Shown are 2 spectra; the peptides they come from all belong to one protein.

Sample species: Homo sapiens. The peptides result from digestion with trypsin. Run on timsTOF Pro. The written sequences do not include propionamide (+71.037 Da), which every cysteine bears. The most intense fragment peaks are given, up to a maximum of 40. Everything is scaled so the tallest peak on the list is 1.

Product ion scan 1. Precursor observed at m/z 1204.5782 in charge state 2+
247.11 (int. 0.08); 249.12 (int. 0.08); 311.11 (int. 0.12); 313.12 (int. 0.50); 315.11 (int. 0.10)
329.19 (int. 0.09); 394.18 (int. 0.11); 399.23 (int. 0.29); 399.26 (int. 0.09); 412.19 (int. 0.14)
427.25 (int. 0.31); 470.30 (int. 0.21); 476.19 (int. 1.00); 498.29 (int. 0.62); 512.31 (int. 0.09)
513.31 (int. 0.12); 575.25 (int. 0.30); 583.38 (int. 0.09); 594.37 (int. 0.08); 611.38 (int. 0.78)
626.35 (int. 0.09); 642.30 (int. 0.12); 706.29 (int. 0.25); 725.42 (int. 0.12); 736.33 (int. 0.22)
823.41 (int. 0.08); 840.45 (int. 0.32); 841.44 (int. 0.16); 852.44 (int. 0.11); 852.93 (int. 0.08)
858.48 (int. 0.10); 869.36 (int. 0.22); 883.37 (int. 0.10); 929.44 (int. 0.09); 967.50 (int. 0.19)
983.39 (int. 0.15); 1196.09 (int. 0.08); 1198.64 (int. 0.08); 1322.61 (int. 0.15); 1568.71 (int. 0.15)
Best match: VDIVAINDPFIDLNYMVYM[Oxidation]F
How sure: 99%
What each peak is:
y2 313.12
y3 476.19
y4 575.25
y5 706.29
y6 869.36
y7 983.39
y12 1568.71
b4 427.25
b5 498.29
b6 611.38
b7 725.42
b8 840.45
y2-CH4SO 249.12
y3-CH4SO 412.19
y5-CH4SO 642.30
b8-NH3 823.41
a4 399.26
a6 583.38
internal-YM[Oxidation] 311.11
internal-YMV 394.18
internal-DIVA 399.23

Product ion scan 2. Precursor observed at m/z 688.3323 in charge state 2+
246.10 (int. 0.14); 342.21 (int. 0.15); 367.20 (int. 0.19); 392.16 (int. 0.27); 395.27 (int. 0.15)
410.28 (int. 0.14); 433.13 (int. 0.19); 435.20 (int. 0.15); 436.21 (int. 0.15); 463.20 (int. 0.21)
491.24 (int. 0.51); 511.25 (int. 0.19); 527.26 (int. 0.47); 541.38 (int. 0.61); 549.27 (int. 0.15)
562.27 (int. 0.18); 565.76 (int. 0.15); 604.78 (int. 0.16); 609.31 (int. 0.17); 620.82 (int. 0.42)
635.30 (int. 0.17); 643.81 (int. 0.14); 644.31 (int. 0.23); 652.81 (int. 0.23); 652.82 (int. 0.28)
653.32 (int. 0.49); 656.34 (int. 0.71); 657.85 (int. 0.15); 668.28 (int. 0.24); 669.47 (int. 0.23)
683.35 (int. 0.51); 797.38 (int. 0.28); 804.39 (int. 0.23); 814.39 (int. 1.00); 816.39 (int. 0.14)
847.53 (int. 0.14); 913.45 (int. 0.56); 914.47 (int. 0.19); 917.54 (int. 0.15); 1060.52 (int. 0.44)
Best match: APM[Oxidation]FVMGVNHEK
How sure: 85%
Alternative assignments: AP[Oxidation]MFVMGVNHEK 15%
Positional isomers that this scan does not fully resolve.
What each peak is for the leading candidate:
y4 527.26
y6 683.35
y7 814.39
y8 913.45
y9 1060.52
y11++ 652.81
b4 463.20
b5 562.27
a4 435.20
internal-PM[Oxidation]F 392.16

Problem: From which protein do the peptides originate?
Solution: Glyceraldehyde-3-phosphate dehydrogenase (GAPDH, P04406).

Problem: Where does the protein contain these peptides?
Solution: VDIVAINDPFIDLNYMVYMF (28-47), APMFVMGVNHEK (128-139).

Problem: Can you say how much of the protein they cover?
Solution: 10% of the sequence (32 out of 335 residues).